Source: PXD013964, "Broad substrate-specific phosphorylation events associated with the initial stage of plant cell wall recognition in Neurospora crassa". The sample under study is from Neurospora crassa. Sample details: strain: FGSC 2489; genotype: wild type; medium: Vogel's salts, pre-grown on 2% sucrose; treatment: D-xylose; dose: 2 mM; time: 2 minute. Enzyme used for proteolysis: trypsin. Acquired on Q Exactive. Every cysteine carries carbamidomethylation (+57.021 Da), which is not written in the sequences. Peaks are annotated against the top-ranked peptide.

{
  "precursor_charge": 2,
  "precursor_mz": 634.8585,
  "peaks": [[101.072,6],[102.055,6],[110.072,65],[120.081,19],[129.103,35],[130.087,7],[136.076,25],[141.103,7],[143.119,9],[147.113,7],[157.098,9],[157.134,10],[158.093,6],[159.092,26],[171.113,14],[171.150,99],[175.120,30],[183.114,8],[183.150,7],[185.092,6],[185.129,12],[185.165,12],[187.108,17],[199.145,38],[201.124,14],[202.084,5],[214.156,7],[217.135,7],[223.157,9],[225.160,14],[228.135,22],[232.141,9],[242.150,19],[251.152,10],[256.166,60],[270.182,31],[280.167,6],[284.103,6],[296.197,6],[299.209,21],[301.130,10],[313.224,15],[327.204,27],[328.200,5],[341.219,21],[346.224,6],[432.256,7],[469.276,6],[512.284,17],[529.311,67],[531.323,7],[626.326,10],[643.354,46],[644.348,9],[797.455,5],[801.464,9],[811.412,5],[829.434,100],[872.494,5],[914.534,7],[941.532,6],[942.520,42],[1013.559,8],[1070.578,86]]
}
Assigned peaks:
175.12,y1
232.14,y2
432.26,y4
529.31,y5
643.35,y6
829.43,y7
942.52,y8
1013.56,y9
1070.58,y10
199.15,b2
256.17,b3
327.20,b4
158.09,y1-NH3
328.20,y3-NH3
512.28,y5-NH3
626.33,y6-NH3
171.15,a2
299.21,a4
129.10,int VG-CO
143.12,int LG-CO
157.10,int VG
157.13,int AI-CO
171.11,int LG
183.11,int SL-H2O
185.09,int PS
185.13,int AI
201.12,int SL
228.14,int VGA
242.15,int GAI
301.13,int WN
341.22,int VGAI
159.09,imm(W)
Candidates:
1. VVGAIWNPSLGR	0.99
Modifications: none | Backbone bonds with an ion: 9 of 11 | Protein match: U3 small nucleolar RNA-associated protein 22 (NCU09437, Q7S1X8) | Location: 1056-1067 | Taxon: Neurospora crassa | Neutral mass: 1267.702 Da | Order not shown by the fragments: S9-L10